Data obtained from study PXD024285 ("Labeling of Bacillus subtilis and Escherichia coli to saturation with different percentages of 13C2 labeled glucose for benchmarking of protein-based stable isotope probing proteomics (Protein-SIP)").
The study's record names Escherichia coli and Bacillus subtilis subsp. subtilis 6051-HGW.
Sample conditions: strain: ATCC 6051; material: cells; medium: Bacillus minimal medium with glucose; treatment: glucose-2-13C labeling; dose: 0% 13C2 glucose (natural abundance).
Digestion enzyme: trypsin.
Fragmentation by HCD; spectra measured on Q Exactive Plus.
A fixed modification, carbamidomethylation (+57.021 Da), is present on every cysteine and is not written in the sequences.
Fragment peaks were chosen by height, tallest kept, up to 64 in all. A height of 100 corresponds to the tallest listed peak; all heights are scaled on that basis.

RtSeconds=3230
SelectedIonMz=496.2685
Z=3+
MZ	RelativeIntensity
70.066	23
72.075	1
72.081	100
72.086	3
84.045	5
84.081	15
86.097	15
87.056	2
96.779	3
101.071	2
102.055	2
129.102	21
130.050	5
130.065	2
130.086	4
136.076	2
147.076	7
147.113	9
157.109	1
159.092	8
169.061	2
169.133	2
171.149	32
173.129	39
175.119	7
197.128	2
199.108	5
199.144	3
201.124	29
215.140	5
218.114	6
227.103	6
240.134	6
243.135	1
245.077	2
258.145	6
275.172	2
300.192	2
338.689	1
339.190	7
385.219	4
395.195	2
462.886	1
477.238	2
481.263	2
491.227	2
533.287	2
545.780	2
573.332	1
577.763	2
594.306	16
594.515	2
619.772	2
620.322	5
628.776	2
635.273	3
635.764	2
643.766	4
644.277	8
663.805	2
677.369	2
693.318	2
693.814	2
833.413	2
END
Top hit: SLVPEKMEAQVQK (prob. 0.99)
Modifications: none
Formula: C64H111N17O21S
Mass error: -1.6 ppm
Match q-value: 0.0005
Protein: Uncharacterized protein YqjE (yqjE, P54542)
Protein positions: 250-262
Observed mass: 1485.784 Da
Peak assignments:
ion	m/z
imm. V	72.081
a2	173.129
b2	201.124
imm. P	70.066
y1-H2O	129.102
y10²⁺	594.306
imm. K-NH3	84.081
imm. L/I	86.097
y1	147.113
y2-NH3	258.145
int(PE)	227.103
int(PE-CO)	199.108
imm. E-H2O	84.045
y1-NH3	130.086
imm. Q	101.071
imm. E	102.055
int(VP)	197.128
int(VP-CO)	169.133
y9²⁺	545.780
y8²⁺	481.263
b3	300.192
y2	275.172
y7	833.413
y4-NH3²⁺	243.135
y5	573.332